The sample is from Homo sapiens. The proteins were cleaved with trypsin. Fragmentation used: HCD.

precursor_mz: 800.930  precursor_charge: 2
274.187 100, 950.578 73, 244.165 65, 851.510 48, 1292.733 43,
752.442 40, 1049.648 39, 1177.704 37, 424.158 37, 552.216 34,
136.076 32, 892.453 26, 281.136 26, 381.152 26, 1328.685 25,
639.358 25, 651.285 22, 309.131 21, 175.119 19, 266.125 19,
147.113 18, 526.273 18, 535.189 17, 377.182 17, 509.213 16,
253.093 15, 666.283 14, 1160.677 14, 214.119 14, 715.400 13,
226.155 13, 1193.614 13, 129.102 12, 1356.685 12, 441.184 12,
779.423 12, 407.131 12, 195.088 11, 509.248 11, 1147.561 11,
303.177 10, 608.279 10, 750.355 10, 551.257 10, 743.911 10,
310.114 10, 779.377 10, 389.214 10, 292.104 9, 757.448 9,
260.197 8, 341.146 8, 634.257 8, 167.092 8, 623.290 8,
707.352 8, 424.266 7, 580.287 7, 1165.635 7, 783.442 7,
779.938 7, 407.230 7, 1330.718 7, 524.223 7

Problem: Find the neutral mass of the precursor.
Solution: Subtract 1.00728 from the m/z and multiply the result by 2: 1599.845 Da.

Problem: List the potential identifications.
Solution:
* [Carbamyl]-AGHDQVVVLLHDVR (prob. 99%)

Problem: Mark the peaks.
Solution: y1 at 175.12, y2 at 274.19, y3 at 389.21, y4 at 526.27, y5 at 639.36, y6 at 752.44, y7 at 851.51, y8 at 950.58, y9 at 1049.65, y10 at 1177.70, y11 at 1292.73, y12(2+) at 715.40, y13(2+) at 743.91, b3 at 309.13, b4 at 424.16, b5 at 552.22, b6 at 651.29, b7 at 750.36, y4-17 at 509.25, y10-17 at 1160.68, b5-17 at 535.19, b6-17 at 634.26, a3 at 281.14, a5 at 524.22, a6 at 623.29, int(GH-28) at 167.09, int(GH) at 195.09, int(HD) at 253.09, int(GHD) at 310.11, int(HDQ) at 381.15